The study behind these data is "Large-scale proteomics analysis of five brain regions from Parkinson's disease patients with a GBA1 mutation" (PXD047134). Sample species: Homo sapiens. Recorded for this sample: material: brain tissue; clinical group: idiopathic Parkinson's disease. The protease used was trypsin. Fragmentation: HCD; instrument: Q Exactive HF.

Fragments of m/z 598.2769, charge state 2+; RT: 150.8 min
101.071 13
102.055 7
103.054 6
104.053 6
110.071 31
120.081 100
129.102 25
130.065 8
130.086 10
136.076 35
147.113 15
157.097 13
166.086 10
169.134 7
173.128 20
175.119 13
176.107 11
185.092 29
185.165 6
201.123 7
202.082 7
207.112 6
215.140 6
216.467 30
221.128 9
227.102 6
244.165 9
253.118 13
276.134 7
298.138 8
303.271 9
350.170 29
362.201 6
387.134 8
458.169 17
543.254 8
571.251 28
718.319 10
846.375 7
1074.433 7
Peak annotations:
ion	m/z
y1+ +F	166.086
y2+ +S	253.118
y3+ +P	350.170
b3+ +C[+57.0215]PE	387.134
b4+ +A	458.169
b5+ +L	571.251
b6+ +F	718.319
b7+ +Q	846.375
a5+	543.254
int. PEA	298.138
imm(Q)	101.071
imm(E)	102.055
imm(F)	120.081
Ranking: {"C[+57.0215]PEALFQPSF": "toss-up, 50%", "C[+57.0215]PEAIFQPSF": "toss-up, 50%"}
Leucine and isoleucine cannot be told apart here.
Neutral mass: 1194.539 Da